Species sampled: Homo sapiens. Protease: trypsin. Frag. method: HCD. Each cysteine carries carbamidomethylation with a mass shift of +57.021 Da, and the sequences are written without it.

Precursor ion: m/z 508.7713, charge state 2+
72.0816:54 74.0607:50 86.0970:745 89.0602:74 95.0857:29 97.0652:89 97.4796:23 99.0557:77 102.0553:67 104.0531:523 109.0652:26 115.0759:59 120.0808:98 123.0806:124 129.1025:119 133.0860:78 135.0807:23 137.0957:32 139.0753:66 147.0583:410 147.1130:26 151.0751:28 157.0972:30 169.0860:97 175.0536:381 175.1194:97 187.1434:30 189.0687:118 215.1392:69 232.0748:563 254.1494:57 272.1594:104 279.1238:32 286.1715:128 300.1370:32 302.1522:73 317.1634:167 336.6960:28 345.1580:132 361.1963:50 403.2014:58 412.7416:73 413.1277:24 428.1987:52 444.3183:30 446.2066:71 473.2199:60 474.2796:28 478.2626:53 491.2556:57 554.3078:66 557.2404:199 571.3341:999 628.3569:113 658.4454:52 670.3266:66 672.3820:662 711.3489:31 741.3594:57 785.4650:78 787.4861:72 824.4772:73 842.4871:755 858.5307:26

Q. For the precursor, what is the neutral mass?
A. Applying (m/z − 1.00728) × 2 yields 1015.528 Da.

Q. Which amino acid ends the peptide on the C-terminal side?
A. Arginine, written R.

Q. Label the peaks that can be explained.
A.
y1 +R 175.1194
y2 +W 361.1963
y3 +L 474.2796
y4 +P 571.3341
y4 2+ 286.1715
y5 +T 672.3820
y5 2+ 336.6960
y6 +L 785.4650
y7 +G 842.4871
b1 +[Carbamyl]-M 175.0536
b2 +G 232.0748
b3 +L 345.1580
b4 +T 446.2066
y4-NH3 554.3078
y7-H2O 824.4772
y7-H2O 2+ 412.7416
b4-H2O 428.1987
a1 147.0583
a3 317.1634
int LT-CO 187.1434
int LT 215.1392
int GLT-H2O 254.1494
int GLT 272.1594
immonium T 74.0607
immonium L/I 86.0970
immonium M 104.0531

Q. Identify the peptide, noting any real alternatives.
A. [Carbamyl]-MGLTPLWR
How sure: 99%
Close rivals: none

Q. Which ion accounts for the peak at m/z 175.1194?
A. Ion: y1. m/z: 175.1194. Corresponds to the last residue (R), charge 1+.

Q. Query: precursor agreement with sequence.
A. Compared with the calculated m/z (508.7709), the error amounts to +0.7 ppm.

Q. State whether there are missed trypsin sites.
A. None present.